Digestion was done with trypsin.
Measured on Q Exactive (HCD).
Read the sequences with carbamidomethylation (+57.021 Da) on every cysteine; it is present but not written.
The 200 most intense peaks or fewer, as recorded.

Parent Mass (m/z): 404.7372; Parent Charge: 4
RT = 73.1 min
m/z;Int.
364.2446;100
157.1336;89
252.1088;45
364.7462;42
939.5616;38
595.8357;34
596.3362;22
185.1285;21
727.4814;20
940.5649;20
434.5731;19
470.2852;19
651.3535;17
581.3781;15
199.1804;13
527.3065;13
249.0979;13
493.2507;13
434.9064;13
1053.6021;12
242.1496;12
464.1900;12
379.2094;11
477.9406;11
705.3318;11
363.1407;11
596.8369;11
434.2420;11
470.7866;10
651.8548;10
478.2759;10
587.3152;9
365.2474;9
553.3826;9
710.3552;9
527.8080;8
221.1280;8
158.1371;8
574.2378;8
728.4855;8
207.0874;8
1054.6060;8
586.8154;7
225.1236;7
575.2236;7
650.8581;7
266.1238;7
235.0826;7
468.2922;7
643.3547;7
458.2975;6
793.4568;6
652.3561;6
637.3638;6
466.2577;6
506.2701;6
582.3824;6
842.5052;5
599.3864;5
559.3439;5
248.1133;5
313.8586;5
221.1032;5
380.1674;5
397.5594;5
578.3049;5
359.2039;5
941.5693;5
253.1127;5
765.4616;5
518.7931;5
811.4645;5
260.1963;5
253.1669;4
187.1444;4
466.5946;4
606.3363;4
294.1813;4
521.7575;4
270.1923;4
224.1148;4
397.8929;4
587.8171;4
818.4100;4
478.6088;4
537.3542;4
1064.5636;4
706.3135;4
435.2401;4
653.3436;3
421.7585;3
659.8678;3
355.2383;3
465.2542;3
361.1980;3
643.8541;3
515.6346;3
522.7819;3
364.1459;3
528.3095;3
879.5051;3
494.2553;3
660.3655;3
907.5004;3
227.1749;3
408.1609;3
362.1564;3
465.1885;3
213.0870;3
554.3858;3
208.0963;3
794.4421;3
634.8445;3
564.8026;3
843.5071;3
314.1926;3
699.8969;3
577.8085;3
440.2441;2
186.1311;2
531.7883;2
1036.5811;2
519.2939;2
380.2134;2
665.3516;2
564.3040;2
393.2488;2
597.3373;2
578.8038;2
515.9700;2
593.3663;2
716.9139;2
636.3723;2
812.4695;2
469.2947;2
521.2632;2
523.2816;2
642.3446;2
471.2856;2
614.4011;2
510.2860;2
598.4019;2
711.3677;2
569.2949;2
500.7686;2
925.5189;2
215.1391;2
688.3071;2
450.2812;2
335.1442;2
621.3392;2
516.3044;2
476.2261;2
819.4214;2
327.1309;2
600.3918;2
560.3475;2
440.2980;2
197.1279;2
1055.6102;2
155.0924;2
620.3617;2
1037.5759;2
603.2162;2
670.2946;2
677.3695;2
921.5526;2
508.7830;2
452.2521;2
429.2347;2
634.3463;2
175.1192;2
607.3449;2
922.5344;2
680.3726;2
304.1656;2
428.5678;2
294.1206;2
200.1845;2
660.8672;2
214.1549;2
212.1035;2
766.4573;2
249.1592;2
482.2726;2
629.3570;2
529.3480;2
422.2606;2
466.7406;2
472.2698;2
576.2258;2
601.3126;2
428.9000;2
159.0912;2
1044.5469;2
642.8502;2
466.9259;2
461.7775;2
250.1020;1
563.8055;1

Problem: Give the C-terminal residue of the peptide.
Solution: K = lysine.

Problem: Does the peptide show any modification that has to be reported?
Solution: No, none.

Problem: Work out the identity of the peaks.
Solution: y6²⁺ = 364.2446, a2 = 157.1336, int. HN = 252.1088, y6²⁺ iso1 = 364.7462, y8 = 939.5616, y10²⁺ = 595.8357, y10²⁺ iso1 = 596.3362, b2 = 185.1285, y6 = 727.4814, y8 iso1 = 940.5649, y8²⁺ = 470.2852, y11-NH3²⁺ = 651.3535, int. LL-CO = 199.1804, y9²⁺ = 527.3065, int. LQHN = 493.2507, y9 = 1053.6021, int. LQ = 242.1496, int. HNPD = 464.1900, int. LQH = 379.2094, y12³⁺ = 477.9406, y10²⁺ iso2 = 596.8369, y8²⁺ iso1 = 470.7866, y11-NH3²⁺ iso1 = 651.8548, y12³⁺ iso1 = 478.2759, y6²⁺ iso2 = 365.2474, y9²⁺ iso1 = 527.8080, a2 iso1 = 158.1371, y6 iso1 = 728.4855, y9 iso1 = 1054.6060, y11-H2O²⁺ = 650.8581, int. QH = 266.1238, int. LRPT = 468.2922, y4 = 458.2975, y11-NH3²⁺ iso2 = 652.3561, y7 = 842.5052, y8³⁺ = 313.8586, int. QHN = 380.1674, y10³⁺ = 397.5594, y8 iso2 = 941.5693, int. HN iso1 = 253.1127, y9-NH3²⁺ = 518.7931, y2 = 260.1963, int. TL-CO = 187.1444, int. LR = 270.1923, int. HN-CO = 224.1148, y10³⁺ iso1 = 397.8929, y12³⁺ iso2 = 478.6088, y7²⁺ = 421.7585, y11²⁺ = 659.8678, y6-H2O²⁺ = 355.2383, y13³⁺ = 515.6346, y9²⁺ iso2 = 528.3095, int. LQHN iso1 = 494.2553, y11²⁺ iso1 = 660.3655, int. LL = 227.1749, int. PD = 213.0870, y7 iso1 = 843.5071, y8³⁺ iso1 = 314.1926, y11³⁺ = 440.2441, b2 iso1 = 186.1311, y9-NH3 = 1036.5811, y9-NH3²⁺ iso1 = 519.2939, int. LQH iso1 = 380.2134, y10²⁺ iso3 = 597.3373, y13³⁺ iso1 = 515.9700, int. LRPT iso1 = 469.2947, y8²⁺ iso2 = 471.2856, y5 = 614.4011, int. TL = 215.1391, y13³⁺ iso2 = 516.3044, int. NPD = 327.1309, int. TL-H2O = 197.1279, y9 iso2 = 1055.6102, y9-NH3 iso1 = 1037.5759, b6 = 677.3695, y8-H2O = 921.5526, y8-NH3 = 922.5344, int. PDLRPT = 680.3726, int. LL-CO iso1 = 200.1845, y11²⁺ iso2 = 660.8672, int. LQ-CO = 214.1549, int. NP = 212.1035, int. PDLR = 482.2726, y7²⁺ iso1 = 422.2606

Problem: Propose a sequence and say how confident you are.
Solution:
* ALLQHNPDLRPTLK | 99%
Probably mixed in: VGFFPSR, charge 2, m/z 405.22; its peaks: y1 = 175.1192, b3 = 304.1656, y3 = 359.2039, y4 = 506.2701, y5 = 653.3436